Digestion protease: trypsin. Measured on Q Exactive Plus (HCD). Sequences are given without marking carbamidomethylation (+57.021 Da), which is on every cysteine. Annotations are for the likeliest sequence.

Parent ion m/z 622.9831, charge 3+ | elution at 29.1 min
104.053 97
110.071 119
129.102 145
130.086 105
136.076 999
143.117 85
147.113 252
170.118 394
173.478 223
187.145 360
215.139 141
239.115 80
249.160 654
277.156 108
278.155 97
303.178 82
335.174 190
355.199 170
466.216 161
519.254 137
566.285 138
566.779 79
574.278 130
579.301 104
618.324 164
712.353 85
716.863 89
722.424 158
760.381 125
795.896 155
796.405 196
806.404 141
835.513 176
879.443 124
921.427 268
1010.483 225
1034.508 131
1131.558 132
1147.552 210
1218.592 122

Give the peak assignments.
{"y1 +K": 147.113, "y2 +M": 278.155, "y3 +G": 335.174, "y4 +M": 466.216, "y5 +L": 579.301, "y8 +NSV": 879.443, "y9 +M": 1010.483, "y10 +H": 1147.552, "y10²⁺": 574.278, "y11 +A": 1218.592, "y12²⁺ +K[+86.0368]": 716.863, "y13²⁺ +S": 760.381, "y14²⁺ +A": 795.896, "b2 +LY": 277.156, "y1-H2O": 129.102, "y1-NH3": 130.086, "a2": 249.160, "imm. M": 104.053, "imm. H": 110.071, "imm. Y": 136.076, "y14²⁺+i": 796.405}

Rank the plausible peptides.
LYASK[+86.0368]AHMNSVLMGMK
Estimated probability: 0.90